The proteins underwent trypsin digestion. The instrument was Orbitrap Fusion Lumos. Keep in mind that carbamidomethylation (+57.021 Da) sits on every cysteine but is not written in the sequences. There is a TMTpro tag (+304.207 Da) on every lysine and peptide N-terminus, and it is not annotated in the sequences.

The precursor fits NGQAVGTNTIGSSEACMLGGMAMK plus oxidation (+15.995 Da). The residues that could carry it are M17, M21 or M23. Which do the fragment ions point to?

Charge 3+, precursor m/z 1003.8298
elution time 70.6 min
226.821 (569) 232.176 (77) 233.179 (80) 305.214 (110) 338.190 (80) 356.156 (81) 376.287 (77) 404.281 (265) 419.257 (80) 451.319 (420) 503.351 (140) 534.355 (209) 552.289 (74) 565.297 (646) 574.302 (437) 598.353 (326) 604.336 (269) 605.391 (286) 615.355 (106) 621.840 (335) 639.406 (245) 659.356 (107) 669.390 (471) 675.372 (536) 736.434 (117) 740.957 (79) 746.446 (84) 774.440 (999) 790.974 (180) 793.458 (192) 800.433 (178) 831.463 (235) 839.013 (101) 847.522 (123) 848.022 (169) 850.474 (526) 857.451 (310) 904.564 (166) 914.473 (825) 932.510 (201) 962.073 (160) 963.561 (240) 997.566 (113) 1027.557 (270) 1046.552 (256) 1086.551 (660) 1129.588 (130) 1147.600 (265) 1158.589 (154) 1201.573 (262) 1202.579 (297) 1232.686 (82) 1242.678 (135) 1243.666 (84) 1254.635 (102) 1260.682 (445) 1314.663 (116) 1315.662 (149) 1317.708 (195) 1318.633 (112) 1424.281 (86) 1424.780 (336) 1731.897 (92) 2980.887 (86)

y2 at 598.353 and y3 at 669.390 will fit M23 but will not fit M21. On the basis of y2 at 598.353, y3 at 669.390 and y6 at 914.473, the site that fits is M23, not M17. The site of modification is M23; the peptide is NGQAVGTNTIGSSEACMLGGMAM[Oxidation]K.

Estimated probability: 99%
Explained peaks: b5 (774.440) | y6 (914.473) | b4 (675.372) | y6-CH4SO (850.474) | y3 (669.390) | b10 (1260.682) | y1 (451.319) | y2 (598.353) | y5 (857.451) | y3-CH4SO (605.391) | y7 (1027.557) | b3 (604.336) | b9 (1147.600) | b8 (1046.552) | y7-CH4SO (963.561) | b6 (831.463) | y2-CH4SO (534.355) | b7 (932.510) | b11 (1317.708) | y5-CH4SO (793.458) | y4 (800.433) | y8 (1158.589) | b10-H2O (1242.678) | b9-H2O (1129.588) | y4-CH4SO (736.434) | y9 (1318.633) | cleaved tag (305.214) | y9-CH4SO (1254.635) | a5 (746.446) | b10-NH3 (1243.666) | a10 (1232.686) | b1 (419.257)
Probably mixed in: VVINKDTTTIIDGVGEEAAIQGR/3 at m/z 1003.23, with b2 (503.351) | y6 (615.355) | y11 (1086.551) | y12 (1201.573) | y13 (1314.663)